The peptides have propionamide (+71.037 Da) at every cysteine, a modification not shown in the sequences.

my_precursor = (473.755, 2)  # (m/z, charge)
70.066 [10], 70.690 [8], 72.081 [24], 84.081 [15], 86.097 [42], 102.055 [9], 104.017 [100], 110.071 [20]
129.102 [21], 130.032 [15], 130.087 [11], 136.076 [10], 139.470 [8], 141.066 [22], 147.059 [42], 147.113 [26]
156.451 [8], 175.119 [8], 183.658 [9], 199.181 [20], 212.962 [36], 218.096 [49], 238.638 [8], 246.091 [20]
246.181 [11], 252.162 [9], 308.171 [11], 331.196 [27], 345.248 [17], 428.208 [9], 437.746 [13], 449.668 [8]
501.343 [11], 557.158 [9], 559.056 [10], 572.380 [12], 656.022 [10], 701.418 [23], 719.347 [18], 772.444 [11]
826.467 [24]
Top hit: CAEAGVVVK (prob. 0.99)
Theoretical neutral mass: 945.4954 Da; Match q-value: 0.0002; Order not shown by the fragments: G5-V6
Fragment matches:
| m/z | ion |
|---|---|
| 72.08 | V immonium |
| 84.08 | K-NH3 immonium |
| 102.06 | E immonium |
| 129.10 | y1-H2O |
| 130.09 | y1-NH3 |
| 147.06 | a1 |
| 147.11 | y1 |
| 218.10 | a2 |
| 246.09 | b2 |
| 246.18 | y2 |
| 345.25 | y3 |
| 501.34 | y5 |
| 572.38 | y6 |
| 701.42 | y7 |
| 772.44 | y8 |

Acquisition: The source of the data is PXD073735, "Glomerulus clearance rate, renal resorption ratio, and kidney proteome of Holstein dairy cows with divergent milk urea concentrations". Sample source (organism): Bos taurus. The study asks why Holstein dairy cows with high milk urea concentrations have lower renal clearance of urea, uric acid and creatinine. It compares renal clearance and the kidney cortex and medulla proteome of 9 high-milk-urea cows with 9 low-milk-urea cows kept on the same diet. Protein digestion was performed with trypsin. Recorded on Q Exactive HF.